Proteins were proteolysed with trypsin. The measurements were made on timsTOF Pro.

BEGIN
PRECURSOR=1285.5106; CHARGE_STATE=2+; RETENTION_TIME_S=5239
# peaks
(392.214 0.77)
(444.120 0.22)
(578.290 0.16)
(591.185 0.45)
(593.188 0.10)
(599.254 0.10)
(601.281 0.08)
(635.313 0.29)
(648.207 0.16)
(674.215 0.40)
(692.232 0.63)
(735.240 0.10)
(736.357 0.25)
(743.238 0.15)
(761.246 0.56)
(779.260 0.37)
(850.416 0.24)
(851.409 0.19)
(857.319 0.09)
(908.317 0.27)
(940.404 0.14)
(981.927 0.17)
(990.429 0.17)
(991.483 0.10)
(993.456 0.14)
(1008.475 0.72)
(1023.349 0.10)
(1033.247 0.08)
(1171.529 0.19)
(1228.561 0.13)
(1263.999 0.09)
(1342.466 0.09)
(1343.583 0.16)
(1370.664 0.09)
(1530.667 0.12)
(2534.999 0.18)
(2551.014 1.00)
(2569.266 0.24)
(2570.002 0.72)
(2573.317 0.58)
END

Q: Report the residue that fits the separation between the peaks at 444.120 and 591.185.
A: Difference 147.065, in line with phenylalanine (F) (residue mass 147.068).

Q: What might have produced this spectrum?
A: [Gln->pyro-Glu]-QC[Carbamidomethyl]GDFTSFDWDGYGTNTGWSASK
Conf.: 0.99

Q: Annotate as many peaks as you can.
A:
* 392.214 = y4
* 444.120 = b4
* 578.290 = y5
* 591.185 = b5
* 635.313 = y6
* 674.215 = b6-H2O
* 692.232 = b6
* 736.357 = y7
* 761.246 = b7-H2O
* 779.260 = b7
* 850.416 = y8
* 908.317 = b8-H2O
* 990.429 = y18++
* 1008.475 = y10
* 1023.349 = b9-H2O
* 1171.529 = y11
* 1228.561 = y12
* 1342.466 = b11
* 1343.583 = y13
* 2570.002 = p

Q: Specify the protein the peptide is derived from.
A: Intelectin-like (LOC113105992, A0A6P6PNQ1, Carassius auratus), residues 301 to 323; it is shared, with other genes numbering 1.

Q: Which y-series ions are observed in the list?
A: y4, y5, y6, y7, y8, y10, y11, y12, y13 and y18.